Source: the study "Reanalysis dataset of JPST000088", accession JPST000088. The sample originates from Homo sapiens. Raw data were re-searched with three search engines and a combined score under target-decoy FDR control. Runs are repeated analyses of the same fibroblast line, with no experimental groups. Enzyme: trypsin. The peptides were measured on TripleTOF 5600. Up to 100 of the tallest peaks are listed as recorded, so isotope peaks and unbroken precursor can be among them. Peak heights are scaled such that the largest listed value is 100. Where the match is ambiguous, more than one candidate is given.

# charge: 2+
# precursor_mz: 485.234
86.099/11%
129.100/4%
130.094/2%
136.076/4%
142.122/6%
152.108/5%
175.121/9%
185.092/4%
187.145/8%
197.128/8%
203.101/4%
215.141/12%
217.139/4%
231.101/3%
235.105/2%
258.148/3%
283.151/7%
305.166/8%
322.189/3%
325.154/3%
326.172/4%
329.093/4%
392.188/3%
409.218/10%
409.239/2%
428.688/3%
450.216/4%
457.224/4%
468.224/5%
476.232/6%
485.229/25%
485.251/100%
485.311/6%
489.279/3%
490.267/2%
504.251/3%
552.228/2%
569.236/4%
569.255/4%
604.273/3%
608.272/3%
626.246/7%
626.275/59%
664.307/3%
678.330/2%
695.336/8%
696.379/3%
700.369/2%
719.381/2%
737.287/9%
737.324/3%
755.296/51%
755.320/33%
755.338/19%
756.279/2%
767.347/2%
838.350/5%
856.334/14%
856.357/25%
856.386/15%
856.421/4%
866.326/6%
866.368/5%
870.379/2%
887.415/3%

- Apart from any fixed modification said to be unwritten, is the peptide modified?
  Yes; carbamidomethylation on C5.

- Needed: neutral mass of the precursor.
  Using (m/z − 1.00728) × 2, the mass is 968.453 Da.

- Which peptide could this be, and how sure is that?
  VPGFC[Carbamidomethyl]SFR [strong, 95%]

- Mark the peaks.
  - 175.121: y1
- 197.128: b2
- 305.166: y2-NH3
- 322.189: y2
- 392.188: y3-NH3
- 409.218: y3
- 476.232: p-H2O^2
- 552.228: y4-NH3
- 569.255: y4
- 755.338: y6-H2O
- 870.379: y7

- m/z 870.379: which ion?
  At m/z 870.379: y7, corresponding to the last 7 residues (PGFCSFR), charge 1+.

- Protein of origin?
  Sodium-dependent phosphate transport protein 1 (SLC17A1, Q14916), residues 12 to 19.